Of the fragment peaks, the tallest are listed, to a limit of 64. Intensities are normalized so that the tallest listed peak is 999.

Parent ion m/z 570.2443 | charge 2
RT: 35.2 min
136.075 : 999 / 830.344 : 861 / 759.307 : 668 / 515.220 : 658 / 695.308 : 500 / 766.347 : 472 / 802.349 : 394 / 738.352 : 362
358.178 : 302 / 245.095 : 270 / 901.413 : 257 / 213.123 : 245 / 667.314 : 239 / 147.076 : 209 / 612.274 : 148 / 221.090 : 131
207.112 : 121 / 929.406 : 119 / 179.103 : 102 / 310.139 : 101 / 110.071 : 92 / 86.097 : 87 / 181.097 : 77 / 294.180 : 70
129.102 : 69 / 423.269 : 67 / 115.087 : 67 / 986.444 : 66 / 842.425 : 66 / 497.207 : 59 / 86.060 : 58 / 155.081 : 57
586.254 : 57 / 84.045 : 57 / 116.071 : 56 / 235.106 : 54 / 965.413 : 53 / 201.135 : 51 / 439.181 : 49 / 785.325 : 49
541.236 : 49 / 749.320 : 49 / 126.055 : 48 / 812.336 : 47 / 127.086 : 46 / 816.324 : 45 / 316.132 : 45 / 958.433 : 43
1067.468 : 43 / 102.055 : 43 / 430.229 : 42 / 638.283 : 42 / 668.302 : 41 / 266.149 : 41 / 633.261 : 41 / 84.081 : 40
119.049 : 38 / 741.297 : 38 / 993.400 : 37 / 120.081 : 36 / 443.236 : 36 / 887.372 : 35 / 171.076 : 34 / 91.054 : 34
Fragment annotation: y2 +GA (147.08), y3 +Y (310.14), b5 (515.22), b6 +P (612.27), b7 +M(+15.99) (759.31), b8 +A (830.34), b9 +Y (993.40), b9²⁺ (497.21), b7-CH4SO (695.31), b7-H2O (741.30), b8-CH4SO (766.35), b8-H2O (812.34), b9-CH4SO (929.41), a8 (802.35), a9 (965.41), int(AY-CO) (207.11), int(YG) (221.09), int(AY) (235.11), int(PM(+15.99)) (245.10), int(PM(+15.99)A) (316.13), imm. E-H2O (84.05), imm. E (102.06), imm. Y (136.08)
Top hit: GGREDPM(+15.99)AYGA, probability 99%
Modifications: oxidation on M7
Monoisotopic mass: 1138.4713 Da
Error: +2.4 ppm
Backbone bonds with an ion: 5 of 10
Species: Homo sapiens
Order not shown by the fragments: G1-D5, G10-A11

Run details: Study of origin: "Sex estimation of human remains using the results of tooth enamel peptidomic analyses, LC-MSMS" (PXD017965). Source organism: Homo sapiens. Enamel etched with 1.5 M HCl (three 4-min or one 10-min incubation), dried, desalted on SDB-XC StageTips; nanoLC on 50 cm C18 column, Q Exactive Plus, data-dependent HCD MS/MS. Sample conditions: material: tooth enamel (archaeological remains). No protease digestion was performed before the peptides were measured.